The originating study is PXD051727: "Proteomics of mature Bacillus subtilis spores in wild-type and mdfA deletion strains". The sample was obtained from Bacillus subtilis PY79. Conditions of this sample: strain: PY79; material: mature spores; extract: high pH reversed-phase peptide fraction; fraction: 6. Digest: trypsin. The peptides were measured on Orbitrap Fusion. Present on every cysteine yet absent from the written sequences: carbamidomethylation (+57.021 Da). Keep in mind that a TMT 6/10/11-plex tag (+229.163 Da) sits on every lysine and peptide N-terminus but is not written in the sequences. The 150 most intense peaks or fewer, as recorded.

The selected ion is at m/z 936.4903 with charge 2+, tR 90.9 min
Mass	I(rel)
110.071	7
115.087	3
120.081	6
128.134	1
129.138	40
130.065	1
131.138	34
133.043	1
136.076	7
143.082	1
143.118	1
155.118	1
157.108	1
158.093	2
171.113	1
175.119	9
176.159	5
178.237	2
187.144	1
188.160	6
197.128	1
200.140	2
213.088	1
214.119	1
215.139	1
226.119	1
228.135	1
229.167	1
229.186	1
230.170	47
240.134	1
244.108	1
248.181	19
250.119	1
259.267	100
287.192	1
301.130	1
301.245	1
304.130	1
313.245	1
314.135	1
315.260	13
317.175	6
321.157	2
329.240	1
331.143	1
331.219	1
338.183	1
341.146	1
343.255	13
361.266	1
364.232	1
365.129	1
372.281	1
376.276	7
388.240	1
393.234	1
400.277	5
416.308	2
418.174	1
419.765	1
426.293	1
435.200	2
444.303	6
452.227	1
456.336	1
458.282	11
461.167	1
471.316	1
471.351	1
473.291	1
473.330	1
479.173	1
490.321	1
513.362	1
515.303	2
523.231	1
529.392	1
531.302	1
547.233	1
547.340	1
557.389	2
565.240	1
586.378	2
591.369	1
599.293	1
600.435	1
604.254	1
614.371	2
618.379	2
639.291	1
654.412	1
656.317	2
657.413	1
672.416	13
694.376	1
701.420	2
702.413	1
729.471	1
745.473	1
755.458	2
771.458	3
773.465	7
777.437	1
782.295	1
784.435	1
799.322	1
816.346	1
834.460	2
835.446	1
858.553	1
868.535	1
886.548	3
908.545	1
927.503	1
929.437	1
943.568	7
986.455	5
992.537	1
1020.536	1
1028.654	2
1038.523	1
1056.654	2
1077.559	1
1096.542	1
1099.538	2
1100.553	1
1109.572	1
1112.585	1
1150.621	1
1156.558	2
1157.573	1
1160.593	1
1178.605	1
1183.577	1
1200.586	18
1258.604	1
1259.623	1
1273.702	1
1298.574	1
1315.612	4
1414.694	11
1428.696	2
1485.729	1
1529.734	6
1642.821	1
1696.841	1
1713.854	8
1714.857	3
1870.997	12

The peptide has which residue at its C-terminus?
R = arginine.

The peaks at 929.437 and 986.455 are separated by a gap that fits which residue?
Peak-to-peak difference 57.018; matches glycine (G), residue mass 57.021.

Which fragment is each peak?
175.119 [y1+], 338.183 [y2+], 452.227 [y3+], 599.293 [y4+], 656.317 [y5+], 816.346 [y6+], 929.437 [y7+], 986.455 [y8+], 1099.538 [y9+], 1200.586 [y10+], 1315.612 [y11+], 1428.696 [y12+], 1529.734 [y13+], 343.255 [b1+], 444.303 [b2+], 557.389 [b3+], 672.416 [b4+], 773.465 [b5+], 886.548 [b6+], 943.568 [b7+], 1056.654 [b8+], 1273.702 [b10+], 157.108 [y1-H2O+], 158.093 [y1-NH3+], 321.157 [y2-NH3+], 435.200 [y3-NH3+], 639.291 [y5-NH3+], 799.322 [y6-NH3+], 1298.574 [y11-NH3+], 426.293 [b2-H2O+], 755.458 [b5-H2O+], 868.535 [b6-H2O+], 315.260 [a1+], 416.308 [a2+], 529.392 [a3+], 858.553 [a6+], 1028.654 [a8+], 927.503 [p-H2O++], 331.143 [GLC internal], 365.129 [CGF internal], 479.173 [CGFN internal], 120.081 [immonium F], 133.043 [immonium C(cam)], 136.076 [immonium Y], 230.170 [intact tag], 128.134 [reporter], 129.138 [reporter], 131.138 [reporter]

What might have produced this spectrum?
LTLDTIGLCGFNYR - 0.90
Likely co-fragmented peptide: IDGVYGWGTYWAVR (2+, m/z 936.49): 458.282 [b2+], 515.303 [b3+], 531.302 [y4+], 614.371 [b4+], 777.437 [b5+], 834.460 [b6+], 1020.536 [b7+], 1038.523 [y8+], 1077.559 [b8+], 1178.605 [b9+], 1258.604 [y10+], 1414.694 [y12+]